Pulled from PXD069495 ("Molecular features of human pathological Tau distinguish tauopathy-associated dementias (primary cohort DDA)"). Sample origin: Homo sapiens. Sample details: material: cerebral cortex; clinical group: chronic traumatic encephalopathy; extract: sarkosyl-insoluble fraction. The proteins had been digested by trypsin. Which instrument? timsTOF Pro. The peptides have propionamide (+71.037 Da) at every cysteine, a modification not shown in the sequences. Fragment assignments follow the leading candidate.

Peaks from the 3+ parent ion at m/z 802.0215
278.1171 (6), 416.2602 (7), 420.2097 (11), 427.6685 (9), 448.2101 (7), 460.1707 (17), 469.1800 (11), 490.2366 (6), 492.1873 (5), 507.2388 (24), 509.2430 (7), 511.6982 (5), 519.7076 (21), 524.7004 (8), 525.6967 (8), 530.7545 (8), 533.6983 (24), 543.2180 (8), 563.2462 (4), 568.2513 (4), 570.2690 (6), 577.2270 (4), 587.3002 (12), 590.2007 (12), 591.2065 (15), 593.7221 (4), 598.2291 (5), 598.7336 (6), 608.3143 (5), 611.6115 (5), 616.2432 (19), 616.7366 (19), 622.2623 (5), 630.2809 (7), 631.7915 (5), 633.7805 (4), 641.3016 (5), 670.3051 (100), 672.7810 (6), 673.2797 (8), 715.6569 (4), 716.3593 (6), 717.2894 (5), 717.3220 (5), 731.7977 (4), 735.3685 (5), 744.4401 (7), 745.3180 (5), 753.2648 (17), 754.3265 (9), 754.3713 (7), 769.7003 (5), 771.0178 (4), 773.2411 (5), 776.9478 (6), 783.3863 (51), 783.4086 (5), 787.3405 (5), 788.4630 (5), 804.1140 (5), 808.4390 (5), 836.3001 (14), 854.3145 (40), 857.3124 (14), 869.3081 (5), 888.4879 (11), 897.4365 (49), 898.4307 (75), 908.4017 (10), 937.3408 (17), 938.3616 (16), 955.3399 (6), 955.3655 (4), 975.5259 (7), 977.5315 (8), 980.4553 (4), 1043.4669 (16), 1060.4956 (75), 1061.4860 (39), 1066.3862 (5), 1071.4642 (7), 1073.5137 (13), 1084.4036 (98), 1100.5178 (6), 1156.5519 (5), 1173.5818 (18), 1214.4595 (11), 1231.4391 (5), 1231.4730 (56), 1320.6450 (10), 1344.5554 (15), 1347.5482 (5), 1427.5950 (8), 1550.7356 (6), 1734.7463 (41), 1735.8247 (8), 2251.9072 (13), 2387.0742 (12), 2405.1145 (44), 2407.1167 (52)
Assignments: 420.2097 y4+, 507.2388 y5+ +S, 670.3051 y6+ +Y, 783.3863 y7+ +L, 897.4365 y8+ +N, 1060.4956 y9+ +Y, 530.7545 y9++, 1173.5818 y10+ +L, 587.3002 y10++, 1320.6450 y11+ +F, 1550.7356 y13+ +TE, 590.2007 b4+, 753.2648 b5+ +Y, 854.3145 b6+ +T, 427.6685 b6++, 955.3655 b7+ +T, 1084.4036 b8+ +E, 1231.4730 b9+ +F, 616.2432 b9++, 1344.5554 b10+ +L, 672.7810 b10++, 754.3265 b11++ +Y, 1734.7463 b13+ +NL, 1043.4669 y9-NH3+, 1156.5519 y10-NH3+, 980.4553 y16-H2O++, 836.3001 b6-H2O+, 937.3408 b7-H2O+, 469.1800 b7-H2O++, 1066.3862 b8-H2O+, 533.6983 b8-H2O++, 745.3180 b11-H2O++, 673.2797 b10++ M+1
Top hit: CHDYYTTEFLYNLYSSEGK [99%]
Modified residues: only the fixed ones | Molecular formula: C109H150N24O36S | Intensity explained: 54% | Bond coverage: 12 of 18 | Protein match: ATP-dependent 6-phosphofructokinase, liver type (PFKL, P17858) | Position in protein: 630-648 | Taxon: Homo sapiens | Neutral mass: 2403.043 Da | Residues whose order the peaks leave open: C1-Y4, S16-K19